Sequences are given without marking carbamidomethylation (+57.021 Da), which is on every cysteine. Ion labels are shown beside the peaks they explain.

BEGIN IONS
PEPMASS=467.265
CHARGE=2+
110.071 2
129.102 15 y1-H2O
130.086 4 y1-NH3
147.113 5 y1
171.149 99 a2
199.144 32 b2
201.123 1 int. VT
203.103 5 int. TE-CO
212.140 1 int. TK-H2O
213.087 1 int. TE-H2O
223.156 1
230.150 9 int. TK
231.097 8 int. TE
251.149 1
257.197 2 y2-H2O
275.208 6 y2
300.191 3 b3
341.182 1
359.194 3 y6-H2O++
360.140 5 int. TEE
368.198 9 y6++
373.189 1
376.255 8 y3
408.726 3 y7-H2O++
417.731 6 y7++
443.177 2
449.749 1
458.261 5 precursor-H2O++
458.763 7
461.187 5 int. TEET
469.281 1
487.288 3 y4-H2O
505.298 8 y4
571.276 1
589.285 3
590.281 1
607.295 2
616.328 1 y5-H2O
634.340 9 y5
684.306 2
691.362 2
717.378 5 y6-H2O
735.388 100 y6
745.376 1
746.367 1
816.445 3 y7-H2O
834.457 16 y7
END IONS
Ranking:
  VVTEETKK (0.99)
Modified residues: none
Theoretical neutral mass: 932.5179 Da
Share of listed intensity explained: 93%
Bonds covered: 7 of 7
From protein: Ketol-acid reductoisomerase (NADP(+)) (ilvC, Q2SZP8)
Location: 265-272
Precursor neutral mass: 932.515 Da
Order not fixed by the main ion series: none

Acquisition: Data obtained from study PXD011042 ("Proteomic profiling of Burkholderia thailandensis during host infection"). Species listed for the study: Homo sapiens and Burkholderia thailandensis. Recorded for this sample: extract: total lysate (input); fraction: gel band 9. The enzyme used for digestion was trypsin. MS instrument: Q Exactive.